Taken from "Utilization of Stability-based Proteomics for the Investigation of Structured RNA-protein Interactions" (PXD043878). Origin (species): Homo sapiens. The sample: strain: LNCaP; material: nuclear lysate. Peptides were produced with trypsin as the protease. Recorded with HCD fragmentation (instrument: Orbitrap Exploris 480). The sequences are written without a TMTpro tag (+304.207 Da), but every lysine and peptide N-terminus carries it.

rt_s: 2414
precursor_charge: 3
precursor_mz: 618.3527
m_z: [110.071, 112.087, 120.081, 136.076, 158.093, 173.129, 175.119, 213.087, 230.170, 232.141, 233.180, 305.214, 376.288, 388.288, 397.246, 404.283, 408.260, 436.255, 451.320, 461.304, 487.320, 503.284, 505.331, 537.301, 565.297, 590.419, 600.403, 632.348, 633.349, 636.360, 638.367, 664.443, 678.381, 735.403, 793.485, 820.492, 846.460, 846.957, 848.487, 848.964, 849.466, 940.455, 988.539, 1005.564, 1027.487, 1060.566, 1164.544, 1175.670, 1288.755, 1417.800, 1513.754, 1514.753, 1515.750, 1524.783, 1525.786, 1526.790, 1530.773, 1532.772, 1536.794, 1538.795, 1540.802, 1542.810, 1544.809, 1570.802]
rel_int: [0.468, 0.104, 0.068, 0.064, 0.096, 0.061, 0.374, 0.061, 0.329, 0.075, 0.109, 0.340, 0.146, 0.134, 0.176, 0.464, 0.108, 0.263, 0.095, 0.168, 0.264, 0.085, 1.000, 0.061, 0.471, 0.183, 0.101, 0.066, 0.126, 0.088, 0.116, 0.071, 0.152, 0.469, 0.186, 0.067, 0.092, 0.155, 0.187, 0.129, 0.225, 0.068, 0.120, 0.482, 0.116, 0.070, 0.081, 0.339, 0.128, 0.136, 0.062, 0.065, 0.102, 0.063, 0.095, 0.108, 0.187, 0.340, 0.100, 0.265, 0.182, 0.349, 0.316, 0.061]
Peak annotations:
175.119	y1
232.141	y2
664.443	y3
793.485	y4
397.246	y4^2+
1005.564	y6
503.284	y6^2+
1175.670	y8
1288.755	y9
1417.800	y10
436.255	b1
565.297	b2
678.381	b3
735.403	b4
848.487	b5
1060.566	b7
158.093	y1-17
988.539	y6-17
408.260	a1
537.301	a2
820.492	a5
112.087	imm R-17
305.214	whole tag
Sequence: MEIGLPDEKGR
Confidence: 99%
Mods: only the fixed ones | Chemical formula: C68[13C]14H139N17[15N]4O24S | Precursor error: -0.6 ppm | Explained intensity: 39% | Backbone bonds with an ion: 9 of 10 | From protein: Vesicle-fusing ATPase (NSF, P46459) | Protein positions: 393-403 | Organism: Homo sapiens | Order not shown by the fragments: P6-D7